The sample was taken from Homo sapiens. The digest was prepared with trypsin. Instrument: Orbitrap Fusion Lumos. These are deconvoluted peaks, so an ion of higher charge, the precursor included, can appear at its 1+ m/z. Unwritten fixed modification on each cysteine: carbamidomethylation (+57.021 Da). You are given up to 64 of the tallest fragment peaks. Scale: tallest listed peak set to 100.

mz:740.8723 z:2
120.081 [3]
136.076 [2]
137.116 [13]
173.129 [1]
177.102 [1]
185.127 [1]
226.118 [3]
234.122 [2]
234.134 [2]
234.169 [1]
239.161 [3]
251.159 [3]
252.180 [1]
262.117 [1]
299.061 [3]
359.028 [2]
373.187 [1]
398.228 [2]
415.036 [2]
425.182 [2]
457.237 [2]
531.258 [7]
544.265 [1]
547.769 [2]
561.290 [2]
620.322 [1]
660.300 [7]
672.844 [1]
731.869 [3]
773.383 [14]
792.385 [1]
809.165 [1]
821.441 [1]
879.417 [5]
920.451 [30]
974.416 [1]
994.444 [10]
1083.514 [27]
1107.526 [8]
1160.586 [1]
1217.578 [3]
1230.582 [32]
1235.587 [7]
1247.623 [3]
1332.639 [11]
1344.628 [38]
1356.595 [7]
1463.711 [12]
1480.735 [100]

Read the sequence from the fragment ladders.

The precursor's neutral mass is 1479.730 Da, given m/z 740.8723 and charge 2+.

Starting from water plus a proton (19.018), the y series reads from the C-terminus:
y1 185.127: +166.109 = R(+10.01)
y 531.258: +346.131 = a stretch of undetermined residues
y 660.300: +129.042 = E
y 773.383: +113.083 = L/I
y 920.451: +147.068 = F
y 1083.514: +163.063 = Y
y 1230.582: +147.068 = F
y 1344.628: +114.046 = N
From the last y ion to the whole peptide (MH+): 136.11 = K(+8.01)

From the N-terminus, the b series, with one proton (1.007) as its origin:
b2 251.159: +250.152 = a gap that fits H + L/I (order open)
b3 398.228: +147.069 = F
b4 561.290: +163.062 = Y
b6 821.441: +260.151 = a gap that fits F + L/I (order open)

That gives K(+8)NFYFLE[346.131 Da]R(+10); these steps do not settle the rest. L = Leu or Ile.

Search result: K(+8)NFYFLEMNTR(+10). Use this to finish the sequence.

- MNT: calculated 346.131, observed 346.131
Whole peptide: calculated 1479.730 Da, measured 1479.730.

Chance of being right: 0.99
Fragment ions: 1480.735 [parent]; 1344.628 [y10]; 1230.582 [y9]; 920.451 [y7]; 1083.514 [y8]; 773.383 [y6]; 660.300 [y5]; 531.258 [y4]; 251.159 [b2]; 731.869 [parent-H2O(2+)]; 120.081 [F immonium]; 561.290 [b4]; 136.076 [Y immonium]; 425.182 [internal NFY]; 398.228 [b3]; 234.134 [b2-NH3]; 234.122 [internal NF-CO]; 185.127 [y1]; 821.441 [b6]; 262.117 [internal NF]; 544.265 [b4-NH3]